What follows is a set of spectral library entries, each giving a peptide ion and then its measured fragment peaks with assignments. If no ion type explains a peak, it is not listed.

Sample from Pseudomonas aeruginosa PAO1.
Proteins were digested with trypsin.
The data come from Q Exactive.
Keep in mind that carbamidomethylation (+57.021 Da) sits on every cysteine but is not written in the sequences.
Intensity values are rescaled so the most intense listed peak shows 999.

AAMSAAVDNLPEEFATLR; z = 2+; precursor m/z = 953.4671
175.1184	135	y1
219.0803	57	int(MS)
230.1130	94	int(SAA)
503.2273	114	b6
607.3543	76	y5
962.4911	999	y8
1075.5759	95	y9
1189.6143	240	y10
1403.7142	115	y12
1474.7493	355	y13
1545.7834	93	y14
Confidence in the match: good

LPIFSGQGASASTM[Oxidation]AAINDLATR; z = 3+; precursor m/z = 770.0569
175.1190	293	y1
183.1489	130	a2
211.1433	291	b2
324.2264	98	b3
343.1611	86	int(IND)
347.2004	94	y3
460.2867	421	y4
575.3118	281	y5
689.3563	923	y6
743.4001	112	b7
802.4378	999	y7
873.4691	886	y8
940.4886	119	b10-H2O
944.5174	700	y9
1027.5461	157	y10-CH4SO
1091.5476	163	y10
Confidence in the match: firm

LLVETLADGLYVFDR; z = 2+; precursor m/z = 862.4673
175.1187	427	y1
185.1648	81	int(LV-CO)
187.1436	77	int(TL-CO)
199.1802	593	a2
201.1234	93	int(VE-CO)
213.1598	104	int(LV)
215.1383	82	int(TL)
227.1750	935	b2
229.1180	204	int(VE)
290.1454	60	y2
312.1550	154	int(VET-H2O)
326.1700	132	int(ETL-H2O)
326.2434	152	b3
330.1647	160	int(VET)
342.2030	89	int(LVE)
344.1811	86	int(ETL)
437.2139	191	y3
443.2495	62	int(LVET)
455.2826	65	b4
536.2807	157	y4
538.3242	118	b5-H2O
556.3322	80	b5
699.3450	262	y5
812.4268	63	y6
869.4509	781	y7
984.4761	528	y8
1055.5135	999	y9
1168.5990	483	y10
1269.6479	497	y11
1380.6844	98	y12-H2O
1398.6869	482	y12
1497.7581	218	y13
Confidence in the match: firm

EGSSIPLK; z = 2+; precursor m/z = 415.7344
169.0605	149	b2-H2O
256.0910	30	b3-H2O
260.1970	247	y2
343.1251	107	b4-H2O
357.2489	999	y3
470.3328	139	y4
644.4005	56	y6
Confidence in the match: firm